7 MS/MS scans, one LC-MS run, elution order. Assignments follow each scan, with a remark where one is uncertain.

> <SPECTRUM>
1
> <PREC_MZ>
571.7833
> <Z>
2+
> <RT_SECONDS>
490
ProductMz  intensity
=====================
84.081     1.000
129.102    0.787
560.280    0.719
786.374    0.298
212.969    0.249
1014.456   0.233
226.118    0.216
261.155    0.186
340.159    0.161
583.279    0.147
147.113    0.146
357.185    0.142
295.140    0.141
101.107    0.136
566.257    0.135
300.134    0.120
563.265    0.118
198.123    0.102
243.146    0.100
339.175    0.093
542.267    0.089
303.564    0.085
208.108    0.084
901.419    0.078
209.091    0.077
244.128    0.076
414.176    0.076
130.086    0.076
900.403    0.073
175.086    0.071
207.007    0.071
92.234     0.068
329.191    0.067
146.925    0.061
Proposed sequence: KNNPEPW(ox)NK (0.65) / KNNPEP(ox)WNK (0.10)
These differ only in where the modification sits.
Ion assignments (top candidate):
imm K-NH3: 84.081
a1: 101.107
y1-H2O: 129.102
y1-NH3: 130.086
y1: 147.113
b2-NH3: 226.118
b2: 243.146
y2-NH3: 244.128
y2: 261.155
internal PW(ox): 300.134
a3: 329.191
b3-H2O: 339.175
b3-NH3: 340.159
b3: 357.185
internal PW(ox)N: 414.176
y4-H2O: 542.267
y4: 560.280
precursor-NH3²⁺: 563.265
b5-NH3: 566.257
b5: 583.279
y6: 786.374
y8: 1014.456

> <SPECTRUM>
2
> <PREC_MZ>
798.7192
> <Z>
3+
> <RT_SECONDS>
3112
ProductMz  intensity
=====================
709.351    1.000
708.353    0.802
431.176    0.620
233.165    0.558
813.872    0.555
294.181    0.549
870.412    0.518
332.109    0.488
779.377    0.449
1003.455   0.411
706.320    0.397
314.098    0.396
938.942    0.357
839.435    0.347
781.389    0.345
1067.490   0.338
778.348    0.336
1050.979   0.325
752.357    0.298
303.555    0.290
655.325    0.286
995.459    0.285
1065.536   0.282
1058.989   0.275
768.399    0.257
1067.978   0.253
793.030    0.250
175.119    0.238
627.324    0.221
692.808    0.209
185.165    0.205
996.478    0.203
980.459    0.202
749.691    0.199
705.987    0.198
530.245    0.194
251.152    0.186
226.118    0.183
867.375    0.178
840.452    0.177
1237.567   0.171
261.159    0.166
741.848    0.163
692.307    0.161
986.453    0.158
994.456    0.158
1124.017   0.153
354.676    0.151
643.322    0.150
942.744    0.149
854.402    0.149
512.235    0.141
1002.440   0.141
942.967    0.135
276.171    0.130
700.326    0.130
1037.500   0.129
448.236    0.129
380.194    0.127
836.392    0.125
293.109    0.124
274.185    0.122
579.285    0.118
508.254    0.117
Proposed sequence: no confident match

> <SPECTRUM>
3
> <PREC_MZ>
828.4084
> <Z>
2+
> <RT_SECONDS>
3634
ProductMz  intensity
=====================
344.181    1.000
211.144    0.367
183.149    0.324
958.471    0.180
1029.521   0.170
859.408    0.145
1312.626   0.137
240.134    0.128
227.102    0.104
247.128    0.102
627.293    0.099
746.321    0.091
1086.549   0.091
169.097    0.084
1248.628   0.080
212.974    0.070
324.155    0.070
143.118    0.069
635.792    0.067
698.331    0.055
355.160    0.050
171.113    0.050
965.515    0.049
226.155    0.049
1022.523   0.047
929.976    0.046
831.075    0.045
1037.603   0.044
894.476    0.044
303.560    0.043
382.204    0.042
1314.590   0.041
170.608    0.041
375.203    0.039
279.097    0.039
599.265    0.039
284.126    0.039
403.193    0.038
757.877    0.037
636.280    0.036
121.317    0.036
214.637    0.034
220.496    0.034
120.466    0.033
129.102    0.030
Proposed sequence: AVGM(ox)HSFLVAGPEPLD (0.95)
Ion assignments:
a2: 143.118
b2: 171.113
internal PL-CO: 183.149
internal PL: 211.144
internal PE: 227.102
y2: 247.128
internal PEP: 324.155
y3: 344.181
internal AGPE: 355.160
b6: 599.265
y6: 627.293
y7: 698.331
b7: 746.321
b8: 859.408
b9-CH4SO: 894.476
b9: 958.471
b10-CH4SO: 965.515
b10: 1029.521
b11: 1086.549
b13-CH4SO: 1248.628
b13: 1312.626

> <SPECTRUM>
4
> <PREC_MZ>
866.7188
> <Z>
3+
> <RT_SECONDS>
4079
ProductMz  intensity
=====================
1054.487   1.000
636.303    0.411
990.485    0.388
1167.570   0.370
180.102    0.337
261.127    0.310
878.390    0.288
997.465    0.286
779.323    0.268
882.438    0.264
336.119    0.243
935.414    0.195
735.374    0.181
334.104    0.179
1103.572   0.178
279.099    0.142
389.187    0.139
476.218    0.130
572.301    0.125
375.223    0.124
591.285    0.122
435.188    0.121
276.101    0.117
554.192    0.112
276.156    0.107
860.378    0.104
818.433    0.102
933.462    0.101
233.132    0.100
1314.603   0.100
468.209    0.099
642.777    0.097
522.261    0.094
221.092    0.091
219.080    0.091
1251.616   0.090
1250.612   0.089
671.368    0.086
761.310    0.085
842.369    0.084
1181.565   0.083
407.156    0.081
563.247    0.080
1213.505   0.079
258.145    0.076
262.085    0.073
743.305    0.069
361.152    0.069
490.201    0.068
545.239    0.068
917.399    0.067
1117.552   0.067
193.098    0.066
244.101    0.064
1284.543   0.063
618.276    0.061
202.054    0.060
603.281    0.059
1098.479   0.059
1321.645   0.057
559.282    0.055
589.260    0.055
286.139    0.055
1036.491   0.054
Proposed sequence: IM(ox)QSSSEVGYDAM(diox)LGDFVNMVEK (0.75) / IM(ox)QSSSEVGYDAMLGDFVNM(diox)VEK (0.10)
These differ only in where the modification sits.
Ion assignments (top candidate):
a2: 233.132
y2-H2O: 258.145
b2: 261.127
y2: 276.156
internal EVG: 286.139
internal GYD: 336.119
y3: 375.223
b3: 389.187
internal GYDA: 407.156
internal VGYD: 435.188
b4: 476.218
b5-H2O: 545.239
b5: 563.247
y5-NH3: 603.281
b7-H2O: 761.310
b7: 779.323
b8-H2O: 860.378
b8: 878.390
b9-H2O: 917.399
b9: 935.414
b10: 1098.479
b11: 1213.505
b12: 1284.543
y11: 1314.603

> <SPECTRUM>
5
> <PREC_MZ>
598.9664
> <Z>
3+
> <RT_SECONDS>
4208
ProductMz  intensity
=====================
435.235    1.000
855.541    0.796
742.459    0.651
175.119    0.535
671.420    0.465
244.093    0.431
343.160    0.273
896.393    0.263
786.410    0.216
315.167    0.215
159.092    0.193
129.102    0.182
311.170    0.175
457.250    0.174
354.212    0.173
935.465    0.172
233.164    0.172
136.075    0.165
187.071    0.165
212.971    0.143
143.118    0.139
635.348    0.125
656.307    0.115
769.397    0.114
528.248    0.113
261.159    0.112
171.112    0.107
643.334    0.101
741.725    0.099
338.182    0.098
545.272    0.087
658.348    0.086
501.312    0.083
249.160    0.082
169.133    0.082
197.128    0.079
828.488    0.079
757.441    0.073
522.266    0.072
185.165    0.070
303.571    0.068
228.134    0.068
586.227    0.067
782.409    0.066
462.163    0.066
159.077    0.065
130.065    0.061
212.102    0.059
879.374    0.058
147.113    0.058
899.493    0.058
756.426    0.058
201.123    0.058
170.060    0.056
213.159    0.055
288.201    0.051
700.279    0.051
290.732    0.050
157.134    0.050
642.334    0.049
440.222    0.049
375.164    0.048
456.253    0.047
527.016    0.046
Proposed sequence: LGPNYLQIPVNC(triox)PYR (0.90)
Ion assignments:
imm Y: 136.075
a2: 143.118
b2: 171.112
y1: 175.119
internal PVN: 311.170
y2: 338.182
internal PNY: 375.164
y3: 435.235
internal PVNC(triox): 462.163
b5-NH3: 528.248
b5: 545.272
y4: 586.227
b6: 658.348
y5: 700.279
b7: 786.410
y7-NH3: 879.374
y7: 896.393
b8: 899.493

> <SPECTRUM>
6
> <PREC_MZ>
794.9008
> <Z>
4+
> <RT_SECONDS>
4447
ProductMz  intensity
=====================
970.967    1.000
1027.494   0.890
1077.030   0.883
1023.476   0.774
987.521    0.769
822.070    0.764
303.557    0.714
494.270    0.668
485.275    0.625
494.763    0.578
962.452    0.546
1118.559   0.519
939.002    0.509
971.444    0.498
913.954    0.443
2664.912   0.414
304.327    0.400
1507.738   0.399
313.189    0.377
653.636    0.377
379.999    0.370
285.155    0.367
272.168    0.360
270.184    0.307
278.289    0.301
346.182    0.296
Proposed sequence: SLGNIIDPDVVIN(deam)GGQDHSKEPPYGADVLR (0.55)
Ion assignments:
internal LGN: 285.155
b5: 485.275
y9²⁺: 494.270
y23³⁺: 822.070
y18-NH3²⁺: 962.452
y9: 987.521
y19²⁺: 1027.494
y20²⁺: 1077.030

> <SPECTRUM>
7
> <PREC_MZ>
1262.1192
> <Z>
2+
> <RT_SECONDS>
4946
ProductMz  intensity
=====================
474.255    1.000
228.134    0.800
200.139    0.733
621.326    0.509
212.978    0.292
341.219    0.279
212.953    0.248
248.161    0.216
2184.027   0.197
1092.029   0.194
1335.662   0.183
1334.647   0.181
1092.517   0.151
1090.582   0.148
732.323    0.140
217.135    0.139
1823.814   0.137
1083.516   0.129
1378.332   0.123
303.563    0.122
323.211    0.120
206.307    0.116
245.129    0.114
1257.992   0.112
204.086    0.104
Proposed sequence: NIIPFDQM(ox)TIEDLNE(me)VFPETK (0.35)
Ion assignments:
a2: 200.139
internal PF-CO: 217.135
b2: 228.134
internal PF: 245.129
y2: 248.161
b3-H2O: 323.211
b3: 341.219
y4: 474.255
y5: 621.326
y9: 1090.582
y18²⁺: 1092.029
y11: 1334.647

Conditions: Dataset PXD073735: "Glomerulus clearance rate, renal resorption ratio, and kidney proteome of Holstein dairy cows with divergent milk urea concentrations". The sample originates from Bos taurus. Digestion was done with trypsin. Measured on Q Exactive HF.